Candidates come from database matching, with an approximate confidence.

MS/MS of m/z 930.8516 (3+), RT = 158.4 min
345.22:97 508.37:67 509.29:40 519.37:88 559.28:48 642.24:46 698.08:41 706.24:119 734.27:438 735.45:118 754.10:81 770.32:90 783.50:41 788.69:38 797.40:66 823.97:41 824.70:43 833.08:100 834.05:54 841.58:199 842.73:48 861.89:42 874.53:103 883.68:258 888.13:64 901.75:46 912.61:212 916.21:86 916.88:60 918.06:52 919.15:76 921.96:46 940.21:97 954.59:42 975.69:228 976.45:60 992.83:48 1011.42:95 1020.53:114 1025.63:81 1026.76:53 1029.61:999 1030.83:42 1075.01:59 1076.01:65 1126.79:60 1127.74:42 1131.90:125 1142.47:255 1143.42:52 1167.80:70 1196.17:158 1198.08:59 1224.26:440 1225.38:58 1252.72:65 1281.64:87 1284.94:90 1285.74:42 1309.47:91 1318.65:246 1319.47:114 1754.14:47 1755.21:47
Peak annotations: y7+ at 770.32; y8+ +A at 841.58; y9+ +A at 912.61; y10+ +I at 1025.63; y11+ +T at 1126.79; y13+ +SA at 1284.94; y18+ at 1754.14; y22++ at 1142.47; b1+ +(+229.16)-D at 345.22; b2+ +Y at 508.37; b4+ +PE at 734.27; b6++ +FR at 519.37; b11++ at 754.10; b12++ +S at 797.40; b13++ +A at 833.08; b14++ +T at 883.68; b15++ +I at 940.21; b16++ +A at 975.69; b17++ +A at 1011.42; b18++ +Q at 1075.01; b19++ +L at 1131.90; b13-H2O++ at 823.97; b14-H2O++ at 874.53; b4+ iso1 at 735.45; y8+ iso1 at 842.73; y10+ iso1 at 1026.76; y11+ iso1 at 1127.74; y13+ iso1 at 1285.74; y18+ iso1 at 1755.21
Candidate: (+229.16)-DYPEFRPSTALSATIAAQLAGILR (prob. 0.99)
Mods: a TMT 6/10/11-plex tag on the N-terminus | Calculated monoisotopic mass: 2789.5279 Da | Precursor error: +1.8 ppm | Cleavages seen: 13 of 23 | Protein: Highly reducing polyketide synthase sdnO (PAPYR_8743, A0ABQ8UFG9) | Protein positions: 1501-1524 | Species: Paratrimastix pyriformis | Precursor neutral mass: 2789.533 Da | Order not fixed by the main ion series: P3-E4, F5-R6, P7-L11, A20-R24

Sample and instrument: The sample derives from Paratrimastix pyriformis. Digested with trypsin. Acquisition: CID on Orbitrap Fusion. Fragment m/z values are accurate only to about 0.5.